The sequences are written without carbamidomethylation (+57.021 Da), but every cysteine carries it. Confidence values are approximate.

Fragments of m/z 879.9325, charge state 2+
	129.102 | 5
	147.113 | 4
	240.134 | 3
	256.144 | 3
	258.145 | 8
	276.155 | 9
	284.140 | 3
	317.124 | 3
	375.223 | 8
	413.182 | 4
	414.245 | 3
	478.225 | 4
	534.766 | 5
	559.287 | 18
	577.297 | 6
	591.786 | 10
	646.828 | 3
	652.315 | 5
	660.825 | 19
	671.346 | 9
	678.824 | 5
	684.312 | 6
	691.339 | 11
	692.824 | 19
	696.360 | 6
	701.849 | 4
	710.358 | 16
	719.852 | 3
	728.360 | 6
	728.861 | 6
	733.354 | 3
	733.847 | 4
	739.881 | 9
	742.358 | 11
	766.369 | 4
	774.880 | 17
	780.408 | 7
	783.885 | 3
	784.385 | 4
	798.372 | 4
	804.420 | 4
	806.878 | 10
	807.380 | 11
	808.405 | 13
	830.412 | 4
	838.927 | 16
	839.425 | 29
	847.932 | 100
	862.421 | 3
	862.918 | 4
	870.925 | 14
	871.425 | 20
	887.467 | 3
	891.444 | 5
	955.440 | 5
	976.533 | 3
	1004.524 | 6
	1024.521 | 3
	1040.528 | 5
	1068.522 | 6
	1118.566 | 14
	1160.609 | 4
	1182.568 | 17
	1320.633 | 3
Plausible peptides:
- RKEQEHM[Oxidation]INW[Oxidation]VEK [good, 90%]
Modifications: oxidation on M7 and oxidation on W10; Chemical formula: C75H119N23O24S; Mass error: -0.8 ppm; Matched intensity: 67%; Cleavages seen: 9 of 12; Protein: ATP synthase peripheral stalk subunit b, mitochondrial (ATP5PB, P24539); Taxon: Homo sapiens; Observed mass: 1757.850 Da; Order not shown by the fragments: R1-E3, Q4-E5
Labelled peaks: 847.932 p-CH4SO++, 871.425 p-NH3++, 692.824 b10++, 559.287 y4-H2O, 1182.568 b9, 1118.566 b9-CH4SO, 870.925 p-H2O++, 808.405 b6, 807.380 b12++ M+1, 742.358 b11++, 691.339 y5, 806.878 b12++, 591.786 b9++, 671.346 b5, 276.155 y2, 258.145 y2-H2O, 375.223 y3, 780.408 a6, 1068.522 b8, 684.312 b10-NH3++, 577.297 y4, 1004.524 b8-CH4SO, 1040.528 a8, 129.102 y1-H2O, 534.766 b8++, 955.440 b7, 891.444 b7-CH4SO, 147.113 y1, 733.847 b11-NH3++, 804.420 y6, 798.372 b12-NH3++, 478.225 b7++, 1024.521 y8-CH4SO, 887.467 y7-CH4SO, 414.245 b3, 733.354 b11-H2O++

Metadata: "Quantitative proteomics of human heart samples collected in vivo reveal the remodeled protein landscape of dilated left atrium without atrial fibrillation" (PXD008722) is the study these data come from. The sample analysed here came from Homo sapiens. Conditions of this sample: material: right atrium biopsy; clinical group: mitral valve regurgitation; fraction: 7. The protease used was trypsin. These are HCD spectra acquired on Q Exactive.